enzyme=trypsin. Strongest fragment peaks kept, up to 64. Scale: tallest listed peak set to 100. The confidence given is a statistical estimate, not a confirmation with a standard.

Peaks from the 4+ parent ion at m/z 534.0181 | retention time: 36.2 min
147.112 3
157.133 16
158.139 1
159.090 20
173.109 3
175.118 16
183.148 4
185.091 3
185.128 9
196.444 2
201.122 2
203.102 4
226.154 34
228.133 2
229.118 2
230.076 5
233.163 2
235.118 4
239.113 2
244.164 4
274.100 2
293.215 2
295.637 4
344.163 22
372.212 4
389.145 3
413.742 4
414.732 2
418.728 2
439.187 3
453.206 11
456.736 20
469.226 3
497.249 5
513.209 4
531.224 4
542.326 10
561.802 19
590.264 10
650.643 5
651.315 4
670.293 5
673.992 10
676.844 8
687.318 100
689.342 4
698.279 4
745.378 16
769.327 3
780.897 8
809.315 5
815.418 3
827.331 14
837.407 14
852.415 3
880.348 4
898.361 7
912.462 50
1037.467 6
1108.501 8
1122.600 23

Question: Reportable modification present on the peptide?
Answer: Modifications to report: none.

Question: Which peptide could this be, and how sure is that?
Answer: IASDWAHTEPLPKPHYDR
Confidence in the match: very strong

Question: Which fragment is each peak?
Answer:
  687.32 y5
  912.46 y7
  226.15 int. PK
  1122.60 y9
  344.16 y5²⁺
  159.09 imm. W
  456.74 y7²⁺
  561.80 y9²⁺
  157.13 a2
  175.12 y1
  745.38 y12²⁺
  453.21 y3
  590.26 y4
  673.99 y17³⁺
  185.13 b2
  676.84 y11²⁺
  1108.50 b10
  780.90 y13²⁺
  670.29 y5-NH3
  497.25 y12³⁺
  235.12 int. PH
  244.16 a3
  513.21 int. PHYD
  295.64 y4²⁺
  815.42 y6
  389.15 int. SDW
  274.10 int. ASD
  239.11 int. HT

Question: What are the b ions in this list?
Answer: b2 and b10.

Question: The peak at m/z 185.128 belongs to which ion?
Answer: m/z 185.128 = b2; the first 2 residues (IA), charge 1+.